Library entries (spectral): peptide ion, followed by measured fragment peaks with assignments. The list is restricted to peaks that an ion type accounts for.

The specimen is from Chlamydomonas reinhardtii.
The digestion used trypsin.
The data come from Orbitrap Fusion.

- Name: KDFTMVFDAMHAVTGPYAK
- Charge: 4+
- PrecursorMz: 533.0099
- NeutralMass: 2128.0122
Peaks
[110.071, 19.9%] (imm(H)) | [120.081, 61.4%] (imm(F)) | [147.113, 18.2%] (y1) | [218.149, 21.1%] (y2) |
[334.139, 19.7%] (int FDA) | [472.253, 40.4%] (y9^2) | [474.234, 17.0%] (b4-H2O) | [492.245, 35.6%] (b4) |
[535.286, 19.2%] (y5) | [623.285, 88.2%] (b5) | [630.806, 83.0%] (y12^2) | [636.335, 28.5%] (y6) |
[704.339, 100.0%] (y13^2) | [722.354, 61.4%] (b6) | [806.440, 53.3%] (y8) | [943.500, 33.3%] (y9)
Confidence: 99%